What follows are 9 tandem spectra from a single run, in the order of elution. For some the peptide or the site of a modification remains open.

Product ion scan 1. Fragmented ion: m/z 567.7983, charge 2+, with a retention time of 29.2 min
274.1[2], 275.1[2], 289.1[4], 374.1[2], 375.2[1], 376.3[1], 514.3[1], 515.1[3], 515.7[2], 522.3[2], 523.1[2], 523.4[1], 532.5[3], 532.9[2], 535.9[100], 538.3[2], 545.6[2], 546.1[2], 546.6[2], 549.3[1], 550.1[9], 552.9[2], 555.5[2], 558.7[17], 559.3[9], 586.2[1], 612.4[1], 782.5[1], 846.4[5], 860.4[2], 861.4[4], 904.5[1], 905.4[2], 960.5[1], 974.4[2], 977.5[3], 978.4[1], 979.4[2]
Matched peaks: 289.1 -> y2 +NR; 515.1 -> y4 +PE; 523.1 -> b2 +[+304.2071]-AM[+15.9949]; 846.4 -> b5 +PPE; 558.7 -> prec-H2O++
Ranking:
1. [+304.2071]-AM[+15.9949]PPENR, probability 80%

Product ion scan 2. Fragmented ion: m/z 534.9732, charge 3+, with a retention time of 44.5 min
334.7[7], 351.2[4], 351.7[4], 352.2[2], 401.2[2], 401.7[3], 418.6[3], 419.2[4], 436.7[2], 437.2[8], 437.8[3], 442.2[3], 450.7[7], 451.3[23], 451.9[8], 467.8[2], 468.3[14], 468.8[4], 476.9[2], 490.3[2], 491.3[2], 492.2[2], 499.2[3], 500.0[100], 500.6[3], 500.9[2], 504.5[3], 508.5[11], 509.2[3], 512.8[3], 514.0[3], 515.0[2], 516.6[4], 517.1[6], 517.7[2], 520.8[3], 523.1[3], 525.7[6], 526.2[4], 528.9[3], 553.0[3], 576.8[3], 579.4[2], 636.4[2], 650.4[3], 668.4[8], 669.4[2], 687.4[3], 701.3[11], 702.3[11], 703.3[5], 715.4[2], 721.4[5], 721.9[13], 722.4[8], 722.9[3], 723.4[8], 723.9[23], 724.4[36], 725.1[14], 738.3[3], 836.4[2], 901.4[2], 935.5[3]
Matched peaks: no ion series assigned
Ranking: no reliable match

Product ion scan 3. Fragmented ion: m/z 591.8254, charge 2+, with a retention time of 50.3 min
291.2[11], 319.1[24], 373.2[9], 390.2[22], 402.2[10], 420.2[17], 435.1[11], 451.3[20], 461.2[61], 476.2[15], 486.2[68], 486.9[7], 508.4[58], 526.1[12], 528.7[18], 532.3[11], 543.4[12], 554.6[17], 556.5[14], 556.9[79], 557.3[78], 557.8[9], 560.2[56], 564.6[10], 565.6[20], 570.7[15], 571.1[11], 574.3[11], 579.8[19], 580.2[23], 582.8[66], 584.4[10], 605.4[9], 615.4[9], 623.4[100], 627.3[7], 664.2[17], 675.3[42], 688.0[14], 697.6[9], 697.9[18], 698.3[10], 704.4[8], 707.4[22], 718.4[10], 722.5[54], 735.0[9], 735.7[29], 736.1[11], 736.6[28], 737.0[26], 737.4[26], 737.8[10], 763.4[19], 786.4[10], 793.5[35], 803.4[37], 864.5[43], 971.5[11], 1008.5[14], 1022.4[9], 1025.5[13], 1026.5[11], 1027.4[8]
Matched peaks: 476.2 -> y4; 623.4 -> y5 +F; 722.5 -> y6 +V; 461.2 -> b2 +[+304.2071]-GV; 560.2 -> b3 +V; 707.4 -> b4 +F; 1008.5 -> b7 +DGE; 532.3 -> a3; 582.8 -> prec-H2O++
Ranking:
1. [+304.2071]-GVVFDGER, probability 45%

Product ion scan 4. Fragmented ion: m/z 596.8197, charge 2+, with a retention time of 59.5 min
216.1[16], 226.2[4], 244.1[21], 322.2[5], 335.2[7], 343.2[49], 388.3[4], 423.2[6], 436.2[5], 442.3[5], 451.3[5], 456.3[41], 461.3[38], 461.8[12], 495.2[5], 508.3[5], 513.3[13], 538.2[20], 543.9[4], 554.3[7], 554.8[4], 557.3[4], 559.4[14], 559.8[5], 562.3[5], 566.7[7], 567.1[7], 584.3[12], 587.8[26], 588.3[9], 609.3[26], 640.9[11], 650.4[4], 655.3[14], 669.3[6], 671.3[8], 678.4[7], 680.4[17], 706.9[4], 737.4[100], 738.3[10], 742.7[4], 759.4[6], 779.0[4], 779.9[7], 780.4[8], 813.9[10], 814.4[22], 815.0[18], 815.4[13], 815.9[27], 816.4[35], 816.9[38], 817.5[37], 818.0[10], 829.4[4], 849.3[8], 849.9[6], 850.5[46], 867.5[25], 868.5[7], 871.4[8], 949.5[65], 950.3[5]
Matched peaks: no ion series assigned
Ranking: unknown

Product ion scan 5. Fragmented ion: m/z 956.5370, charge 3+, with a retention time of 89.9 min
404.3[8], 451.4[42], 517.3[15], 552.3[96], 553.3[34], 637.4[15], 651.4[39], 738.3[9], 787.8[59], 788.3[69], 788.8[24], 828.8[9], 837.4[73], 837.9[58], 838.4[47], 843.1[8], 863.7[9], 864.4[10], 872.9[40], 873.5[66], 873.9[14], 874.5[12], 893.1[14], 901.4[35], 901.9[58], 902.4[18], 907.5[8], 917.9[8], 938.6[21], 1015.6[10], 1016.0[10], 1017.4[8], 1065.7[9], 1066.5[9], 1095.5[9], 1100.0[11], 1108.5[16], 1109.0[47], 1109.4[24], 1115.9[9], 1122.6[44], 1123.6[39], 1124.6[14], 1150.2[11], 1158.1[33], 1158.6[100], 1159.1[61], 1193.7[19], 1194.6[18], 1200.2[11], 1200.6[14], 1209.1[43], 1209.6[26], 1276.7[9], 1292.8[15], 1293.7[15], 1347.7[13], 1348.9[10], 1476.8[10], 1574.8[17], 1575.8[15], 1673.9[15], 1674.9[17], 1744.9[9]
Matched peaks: no ion series assigned
Ranking: unknown

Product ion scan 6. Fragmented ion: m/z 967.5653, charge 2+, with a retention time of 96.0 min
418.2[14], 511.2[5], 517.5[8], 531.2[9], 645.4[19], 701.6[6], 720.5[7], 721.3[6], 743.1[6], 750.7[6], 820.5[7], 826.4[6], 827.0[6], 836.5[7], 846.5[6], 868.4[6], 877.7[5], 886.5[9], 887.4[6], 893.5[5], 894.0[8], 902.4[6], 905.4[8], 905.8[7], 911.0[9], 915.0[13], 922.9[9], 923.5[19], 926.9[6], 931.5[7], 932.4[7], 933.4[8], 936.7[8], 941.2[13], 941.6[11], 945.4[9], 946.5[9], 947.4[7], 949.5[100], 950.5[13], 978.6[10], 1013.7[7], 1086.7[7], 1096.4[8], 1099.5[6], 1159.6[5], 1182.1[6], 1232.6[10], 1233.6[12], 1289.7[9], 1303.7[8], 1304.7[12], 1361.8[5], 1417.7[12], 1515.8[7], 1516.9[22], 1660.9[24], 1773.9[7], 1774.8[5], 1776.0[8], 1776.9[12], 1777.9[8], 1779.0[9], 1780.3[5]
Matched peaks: 1417.7 -> y10; 1516.9 -> y11 +V; 418.2 -> b1 +[+304.2071]-I; 517.5 -> b2 +V; 1232.6 -> b8
Ranking:
1. [+304.2071]-IVDRVEESPPGK[+304.2071], probability 20%
2. [+304.2071]-IVLANAAQQFALDVR with an M+1 precursor, probability 10%

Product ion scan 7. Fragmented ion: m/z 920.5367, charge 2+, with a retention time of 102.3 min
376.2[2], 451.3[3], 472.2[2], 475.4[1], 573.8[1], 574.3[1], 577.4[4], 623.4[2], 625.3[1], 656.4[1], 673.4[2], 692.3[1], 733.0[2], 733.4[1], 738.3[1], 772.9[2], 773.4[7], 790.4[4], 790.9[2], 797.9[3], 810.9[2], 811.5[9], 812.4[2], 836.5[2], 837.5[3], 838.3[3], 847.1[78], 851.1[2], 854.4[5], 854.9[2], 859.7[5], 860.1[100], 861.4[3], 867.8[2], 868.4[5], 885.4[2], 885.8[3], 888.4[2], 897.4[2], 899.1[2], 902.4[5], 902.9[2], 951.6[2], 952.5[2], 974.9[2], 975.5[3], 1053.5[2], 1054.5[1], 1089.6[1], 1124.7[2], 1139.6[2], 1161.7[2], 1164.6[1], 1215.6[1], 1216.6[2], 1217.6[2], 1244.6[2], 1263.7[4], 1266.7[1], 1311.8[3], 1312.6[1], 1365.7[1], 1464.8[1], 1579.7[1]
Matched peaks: no ion series assigned
Ranking: no peptide assigned

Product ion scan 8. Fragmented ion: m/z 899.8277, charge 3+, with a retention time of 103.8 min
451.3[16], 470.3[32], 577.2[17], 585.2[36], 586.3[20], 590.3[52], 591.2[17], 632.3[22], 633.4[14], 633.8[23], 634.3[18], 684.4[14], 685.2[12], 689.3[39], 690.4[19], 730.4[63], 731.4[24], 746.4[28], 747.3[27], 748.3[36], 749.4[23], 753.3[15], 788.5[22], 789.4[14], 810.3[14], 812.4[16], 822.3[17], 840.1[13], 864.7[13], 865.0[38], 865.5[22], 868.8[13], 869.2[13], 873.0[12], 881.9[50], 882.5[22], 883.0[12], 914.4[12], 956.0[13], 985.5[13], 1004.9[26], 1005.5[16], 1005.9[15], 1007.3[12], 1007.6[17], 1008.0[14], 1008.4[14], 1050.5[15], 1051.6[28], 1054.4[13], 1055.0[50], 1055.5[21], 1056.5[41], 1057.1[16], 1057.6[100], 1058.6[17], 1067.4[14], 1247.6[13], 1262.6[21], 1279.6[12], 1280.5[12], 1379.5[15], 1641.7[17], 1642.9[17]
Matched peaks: no ion series assigned
Ranking: no confident match

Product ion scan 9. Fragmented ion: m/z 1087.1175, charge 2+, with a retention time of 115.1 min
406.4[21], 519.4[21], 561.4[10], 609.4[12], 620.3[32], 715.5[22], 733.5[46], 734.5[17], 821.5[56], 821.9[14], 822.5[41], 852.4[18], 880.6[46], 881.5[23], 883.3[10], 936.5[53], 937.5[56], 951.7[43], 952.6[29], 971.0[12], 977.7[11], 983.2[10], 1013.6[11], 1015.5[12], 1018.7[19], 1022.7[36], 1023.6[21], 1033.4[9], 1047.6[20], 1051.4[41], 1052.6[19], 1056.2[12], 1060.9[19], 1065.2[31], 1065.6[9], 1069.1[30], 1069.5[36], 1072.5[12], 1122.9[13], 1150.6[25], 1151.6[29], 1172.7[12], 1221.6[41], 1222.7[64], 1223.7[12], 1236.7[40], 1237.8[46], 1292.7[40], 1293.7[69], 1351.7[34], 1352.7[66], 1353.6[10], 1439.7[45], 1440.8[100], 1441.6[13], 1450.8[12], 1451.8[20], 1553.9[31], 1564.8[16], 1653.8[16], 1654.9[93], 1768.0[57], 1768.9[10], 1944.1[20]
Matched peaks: no ion series assigned
Ranking: unidentified

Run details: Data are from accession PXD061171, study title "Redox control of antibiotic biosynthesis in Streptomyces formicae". The sample was taken from Streptomyces formicae. Experimental condition: material: whole-cell biomass; medium: SFM agar; time: 5 days growth. Proteolytic enzyme: trypsin. For these measurements the instrument was Orbitrap Eclipse and fragmentation was done by CID. Fragment masses are of low resolution, good to about 0.5 m/z.